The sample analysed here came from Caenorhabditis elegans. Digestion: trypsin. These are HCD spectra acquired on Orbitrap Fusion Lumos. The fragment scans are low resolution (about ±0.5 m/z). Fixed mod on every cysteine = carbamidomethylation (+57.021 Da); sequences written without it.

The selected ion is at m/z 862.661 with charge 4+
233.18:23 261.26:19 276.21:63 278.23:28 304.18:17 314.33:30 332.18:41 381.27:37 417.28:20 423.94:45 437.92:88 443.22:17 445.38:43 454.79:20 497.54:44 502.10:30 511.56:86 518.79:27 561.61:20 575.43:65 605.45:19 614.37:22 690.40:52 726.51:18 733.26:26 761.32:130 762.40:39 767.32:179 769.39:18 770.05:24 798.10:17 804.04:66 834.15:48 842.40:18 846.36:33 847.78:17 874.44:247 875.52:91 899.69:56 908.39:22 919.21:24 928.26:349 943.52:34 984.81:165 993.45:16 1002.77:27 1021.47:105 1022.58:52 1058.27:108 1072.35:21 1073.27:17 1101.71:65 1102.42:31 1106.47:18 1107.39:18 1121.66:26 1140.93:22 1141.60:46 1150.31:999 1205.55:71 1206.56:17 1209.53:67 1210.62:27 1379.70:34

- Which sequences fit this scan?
  FRCPEALFQPSFLGMESAGIHETSYNSIMK
Est. probability: 99%
Next best: none

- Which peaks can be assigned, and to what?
  1150.31: y(21)++ | 928.26: y(17)++ | 874.44: b(7) | 767.32: y(21)+++ | 984.81: y(18)++ or b(26)-H2O+++ | 761.32: b(6) | 1058.27: y(19)++ | 1021.47: b(8) | 875.52: b(7) isotope | 437.92: b(7)++ | 511.56: b(8)++ | 1209.53: y(10) | 1101.71: y(20)++ | 276.21: a(2) | 1022.58: b(8) isotope | 834.15: y(15)++ | 762.40: b(6) isotope | 381.27: b(6)++ | 943.52: y(8) | 278.23: y(2) | 1210.62: y(10) isotope | 1072.35: y(9) | 842.40: y(7) | 1073.27: y(9) isotope | 304.18: b(2)